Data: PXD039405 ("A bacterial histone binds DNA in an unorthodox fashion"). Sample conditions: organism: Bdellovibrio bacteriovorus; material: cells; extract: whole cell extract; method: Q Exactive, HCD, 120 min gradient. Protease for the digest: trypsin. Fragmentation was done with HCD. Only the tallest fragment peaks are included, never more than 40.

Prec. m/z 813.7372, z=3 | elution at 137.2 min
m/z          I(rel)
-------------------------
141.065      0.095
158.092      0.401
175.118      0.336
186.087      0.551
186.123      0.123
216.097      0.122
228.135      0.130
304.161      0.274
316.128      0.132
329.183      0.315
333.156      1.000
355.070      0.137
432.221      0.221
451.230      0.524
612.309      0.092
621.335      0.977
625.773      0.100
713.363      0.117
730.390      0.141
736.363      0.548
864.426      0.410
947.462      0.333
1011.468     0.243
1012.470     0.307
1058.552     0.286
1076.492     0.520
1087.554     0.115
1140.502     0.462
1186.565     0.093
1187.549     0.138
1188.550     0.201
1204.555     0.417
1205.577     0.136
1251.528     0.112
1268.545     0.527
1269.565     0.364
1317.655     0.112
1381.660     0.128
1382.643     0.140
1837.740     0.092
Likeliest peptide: NAFVANITNLLQEM[Oxidation]QDGLFER (0.99)
Modifications: oxidation on M14 | Chemical formula: C106H167N29O35S | Mass error: -0.1 ppm | Matched intensity: 79% | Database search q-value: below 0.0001 | From protein: Proline--tRNA ligase (proS, Q6MIW2) | Organism: Bdellovibrio bacteriovorus | Order taken from the database: N1-A2, A5-I7, T8-L10, G17-L18
Annotation:
ion	m/z
a2	158.092
y1	175.118
b2	186.087
int. TN	216.097
int. NI	228.135
y2	304.161
b3-NH3	316.128
int. NIT	329.183
b3	333.156
b4	432.221
y3	451.230
y5	621.335
y10-H2O++	625.773
b7-NH3	713.363
b7	730.390
y6	736.363
y7	864.426
y8-CH4SO	947.462
y8	1011.468
y8 isotope	1012.470
b10	1058.552
y9	1140.502
y10-CH4SO	1204.555
y10-NH3	1251.528
y10	1268.545
y11	1381.660